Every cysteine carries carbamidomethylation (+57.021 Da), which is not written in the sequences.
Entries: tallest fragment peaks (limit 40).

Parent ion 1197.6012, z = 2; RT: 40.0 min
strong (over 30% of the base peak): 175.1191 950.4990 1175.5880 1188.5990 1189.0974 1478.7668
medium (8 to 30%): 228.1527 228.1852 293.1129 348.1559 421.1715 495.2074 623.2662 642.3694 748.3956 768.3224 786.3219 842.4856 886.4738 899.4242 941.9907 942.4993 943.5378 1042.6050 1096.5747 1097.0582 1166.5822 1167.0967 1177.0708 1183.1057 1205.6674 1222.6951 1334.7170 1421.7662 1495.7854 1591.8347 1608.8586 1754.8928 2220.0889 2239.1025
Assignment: TTYEQYLGSEYVTSITNLRR, high, 90%
Calculated mass: 2393.1863 Da
Bonds covered: 6 of 19
Observed mass: 2393.188 Da
Annotation: y1+ (175.1191) | internal YE (293.1129) | b3-H2O+ (348.1559) | internal YEQ (421.1715) | b4+ (495.2074) | b5+ (623.2662) | y5-NH3+ (642.3694) | y13++ (748.3956) | b6-H2O+ (768.3224) | b6+ (786.3219) | y7-NH3+ (842.4856) | y15++ (886.4738) | b7+ (899.4242) | y16-NH3++ (941.9907) | y16-NH3++ M+1 (942.4993) | y8-NH3+ (943.5378) | y16++ (950.4990) | y9-NH3+ (1042.6050) | precursor-H2O++ (1188.5990) | precursor-NH3++ (1189.0974) | y10-NH3+ (1205.6674) | y10+ (1222.6951) | y11-NH3+ (1334.7170) | y13-NH3+ (1478.7668) | y13+ (1495.7854) | y14-NH3+ (1591.8347) | y14+ (1608.8586) | y15-NH3+ (1754.8928) | b19+ (2220.0889)

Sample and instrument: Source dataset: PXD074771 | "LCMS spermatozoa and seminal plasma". The sample originates from Equus caballus. Sample details: material: spermatozoa (semen pellet). Proteolysis was carried out with trypsin. The peptide ions were fragmented by HCD; the mass spectrometer was Q Exactive HF.